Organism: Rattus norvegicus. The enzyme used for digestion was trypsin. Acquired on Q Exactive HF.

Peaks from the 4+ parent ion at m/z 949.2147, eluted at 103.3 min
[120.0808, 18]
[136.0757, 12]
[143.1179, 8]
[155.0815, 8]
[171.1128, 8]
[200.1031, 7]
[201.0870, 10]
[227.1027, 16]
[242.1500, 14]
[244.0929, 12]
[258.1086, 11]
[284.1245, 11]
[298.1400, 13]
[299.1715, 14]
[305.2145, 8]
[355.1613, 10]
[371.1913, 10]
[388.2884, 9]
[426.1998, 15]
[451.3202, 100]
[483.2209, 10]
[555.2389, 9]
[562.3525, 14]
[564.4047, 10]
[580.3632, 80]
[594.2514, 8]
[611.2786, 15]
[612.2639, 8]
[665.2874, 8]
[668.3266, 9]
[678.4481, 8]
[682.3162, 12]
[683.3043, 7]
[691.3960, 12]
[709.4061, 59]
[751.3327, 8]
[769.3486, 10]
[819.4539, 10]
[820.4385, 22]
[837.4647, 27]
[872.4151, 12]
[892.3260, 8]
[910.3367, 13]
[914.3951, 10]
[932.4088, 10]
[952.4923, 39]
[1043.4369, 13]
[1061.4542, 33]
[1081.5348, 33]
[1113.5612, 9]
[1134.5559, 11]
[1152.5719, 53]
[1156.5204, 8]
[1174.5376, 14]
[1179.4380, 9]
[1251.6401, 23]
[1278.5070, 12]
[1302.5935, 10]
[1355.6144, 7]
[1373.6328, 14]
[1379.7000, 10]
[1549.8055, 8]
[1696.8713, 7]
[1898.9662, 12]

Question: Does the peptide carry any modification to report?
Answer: Yes: a TMTpro tag on K33.

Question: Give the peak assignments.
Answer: 451.32 y1 +K(+304.21), 580.36 y2 +E, 709.41 y3 +E, 837.46 y4 +Q, 952.49 y5 +D, 1081.53 y6 +E, 1152.57 y7 +A, 1251.64 y8 +V, 1379.70 y9 +Q, 1549.81 y11 +GL, 1696.87 y12 +F, 244.09 b3 +DAG, 611.28 b7, 682.32 b8 +A, 769.35 b9 +S, 932.41 b10 +Y, 1061.45 b11 +E, 1174.54 b12 +L, 1302.59 b13 +Q, 1373.63 b14 +A, 562.35 y2-H2O, 691.40 y3-H2O, 819.45 y4-H2O, 820.44 y4-NH3, 1134.56 y7-H2O, 594.25 b7-NH3, 665.29 b8-NH3, 751.33 b9-H2O, 914.40 b10-H2O, 1043.44 b11-H2O, 1156.52 b12-H2O, 1355.61 b14-H2O, 143.12 int VA-CO, 155.08 int GP, 171.11 int VA, 200.10 int QA, 201.09 int EA, 227.10 int PE, 242.15 int LQ, 258.11 int QE, 284.12 int GPE, 298.14 int PEA, 299.17 int GLQ, 355.16 int AGPE, 371.19 int ELQ, 426.20 int PEAQ, 555.24 int PEAQE, 668.33 int PEAQEL, 120.08 imm(F), 136.08 imm(Y), 305.21 whole tag

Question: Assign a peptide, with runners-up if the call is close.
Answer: {"DAGPNGVASYELQAGPEAQELFGLQVAEDQEEK(+304.21)": "99%"}

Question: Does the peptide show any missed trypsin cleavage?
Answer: Zero missed sites.

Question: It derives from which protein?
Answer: Protocadherin 1 (Pcdh1, A0A8I5XVV3), residues 189 to 221 (shared; other genes: 1).